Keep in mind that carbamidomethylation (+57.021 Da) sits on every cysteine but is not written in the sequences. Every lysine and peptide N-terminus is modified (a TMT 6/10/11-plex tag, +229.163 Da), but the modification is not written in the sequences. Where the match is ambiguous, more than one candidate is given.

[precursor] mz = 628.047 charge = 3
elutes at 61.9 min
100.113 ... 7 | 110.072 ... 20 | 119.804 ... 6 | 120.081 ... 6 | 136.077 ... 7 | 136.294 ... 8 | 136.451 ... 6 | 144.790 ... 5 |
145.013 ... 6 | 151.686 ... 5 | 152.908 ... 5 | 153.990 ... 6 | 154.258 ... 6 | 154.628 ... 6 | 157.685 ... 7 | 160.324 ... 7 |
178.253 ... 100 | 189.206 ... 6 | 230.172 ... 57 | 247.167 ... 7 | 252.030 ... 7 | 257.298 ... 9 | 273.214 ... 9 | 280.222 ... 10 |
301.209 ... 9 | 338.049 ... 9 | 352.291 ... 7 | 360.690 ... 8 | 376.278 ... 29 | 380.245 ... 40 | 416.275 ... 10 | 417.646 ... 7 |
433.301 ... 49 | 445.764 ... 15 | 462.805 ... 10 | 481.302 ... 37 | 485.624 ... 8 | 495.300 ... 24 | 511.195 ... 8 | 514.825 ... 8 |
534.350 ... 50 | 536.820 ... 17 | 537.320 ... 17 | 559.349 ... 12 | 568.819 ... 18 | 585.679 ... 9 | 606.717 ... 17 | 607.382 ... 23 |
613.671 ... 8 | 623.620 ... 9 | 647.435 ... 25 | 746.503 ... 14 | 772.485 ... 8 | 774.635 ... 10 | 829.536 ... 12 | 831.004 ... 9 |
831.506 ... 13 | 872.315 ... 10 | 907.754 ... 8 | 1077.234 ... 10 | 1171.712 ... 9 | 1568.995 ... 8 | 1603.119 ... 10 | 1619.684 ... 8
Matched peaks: y_1 +K = 376.278 | y_2 +G = 433.301 | y_3 +T = 534.350 | y_4 +I = 647.435 | y_5 +V = 746.503 | b_3++ +KGD = 380.245 | b_4++ +M = 445.764 | b_5++ +V = 495.300 | b_6++ +M[Oxidation] = 568.819 | y_2-NH3 = 416.275 | y_6-CH4SO = 829.536 | precursor-CH4SO+++ = 606.717 | intact tag = 230.172
Suggested sequence: KGDMVM[Oxidation]VITGK (high)
Chemical formula: C74[13C]12H151N16[15N]3O22S2; Calculated mass: 1881.1036 Da; Bonds covered: 8 of 10; Protein match: Large ribosomal subunit protein uL24 (rplX, Q250M1); Position in protein: 12-22; Organism: Desulfitobacterium hafniense; Observed mass: 1881.119 Da; Residues the ladder does not order: K1-D3

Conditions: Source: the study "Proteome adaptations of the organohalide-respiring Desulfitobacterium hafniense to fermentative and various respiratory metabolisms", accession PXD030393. The sample was obtained from Desulfitobacterium hafniense DCB-2. Conditions of this sample: strain: DCB-2; material: cells; extract: OFF-Gel peptide fraction; fraction: 11. Protease: trypsin. Mass spectrometer Orbitrap Fusion Lumos, fragmentation HCD.